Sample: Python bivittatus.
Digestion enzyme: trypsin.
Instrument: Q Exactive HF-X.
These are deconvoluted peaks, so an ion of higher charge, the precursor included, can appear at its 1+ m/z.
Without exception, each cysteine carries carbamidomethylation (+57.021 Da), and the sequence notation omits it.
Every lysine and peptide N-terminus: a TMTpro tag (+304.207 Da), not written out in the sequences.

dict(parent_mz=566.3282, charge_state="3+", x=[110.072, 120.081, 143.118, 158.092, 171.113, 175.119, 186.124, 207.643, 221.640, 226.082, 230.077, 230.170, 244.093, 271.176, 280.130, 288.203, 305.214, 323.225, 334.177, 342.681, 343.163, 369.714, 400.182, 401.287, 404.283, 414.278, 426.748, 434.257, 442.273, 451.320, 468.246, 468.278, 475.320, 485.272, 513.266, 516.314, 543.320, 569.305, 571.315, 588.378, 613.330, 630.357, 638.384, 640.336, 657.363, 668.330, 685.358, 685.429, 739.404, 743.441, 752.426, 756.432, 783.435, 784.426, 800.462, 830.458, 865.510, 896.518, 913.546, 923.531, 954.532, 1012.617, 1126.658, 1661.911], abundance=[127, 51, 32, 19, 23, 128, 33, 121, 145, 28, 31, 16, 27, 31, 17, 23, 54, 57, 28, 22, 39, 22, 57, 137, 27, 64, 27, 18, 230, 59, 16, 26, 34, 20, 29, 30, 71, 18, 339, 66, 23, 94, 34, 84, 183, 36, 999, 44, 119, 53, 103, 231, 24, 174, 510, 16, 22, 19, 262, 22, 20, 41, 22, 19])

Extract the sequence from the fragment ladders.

At charge 3+, a precursor m/z of 566.3282 gives a neutral mass of 1695.963 Da.

Start at 19.018 (water plus a proton) and follow the y series from the C-terminus:
y1 175.119: +156.101 = R
y2 288.203: +113.084 = L/I
y3 401.287: +113.084 = L/I
y4 516.314: +115.027 = D
y5 630.357: +114.043 = N
y6 743.441: +113.084 = L/I
y7 800.462: +57.021 = G
y8 913.546: +113.084 = L/I
y9 1012.617: +99.071 = V
y10 1126.658: +114.041 = N
The gap from the last y ion to the whole peptide (MH+) is 570.31, which corresponds to a gap consistent with E + H, after taking off the terminal +304.21

The b-ion series, read from the N-terminus, with a start of 1.007 (one proton):
b1 442.273: +441.266 = H with the terminal +304.21
b2 571.315: +129.042 = E
b3 685.358: +114.043 = N
b4 784.426: +99.068 = V
b6 954.532: +170.106 = a gap consistent with A + V, or G + L/I

The peptide that matches is HENVIGINDILR, with a calculated mass of 1695.959 Da. The steps do not tell L from I, so the letters chosen there are not shown by the ladders.

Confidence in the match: high
Explained peaks: imm(H) (110.072), internal-IG-CO (143.118), y1-NH3 (158.092), internal-IG (171.113), y1 (175.119), b1++ (221.640), internal-EN-H2O (226.082), internal-ND (230.077), internal-EN (244.093), y2-NH3 (271.176), y2 (288.203), tag ion (305.214), b3-H2O++ (334.177), internal-ENV (343.163), internal-GIND (400.182), y3 (401.287), a1 (414.278), b1 (442.273), y4 (516.314), a2 (543.320), b2 (571.315), y5-NH3 (613.330), y5 (630.357), b9-NH3++ (640.336), a3 (657.363), b3-NH3 (668.330), b3 (685.358), y6 (743.441), a4 (756.432), y7-NH3 (783.435), b4 (784.426), y7 (800.462), y8-NH3 (896.518), y8 (913.546), b6 (954.532), y9 (1012.617), y10 (1126.658)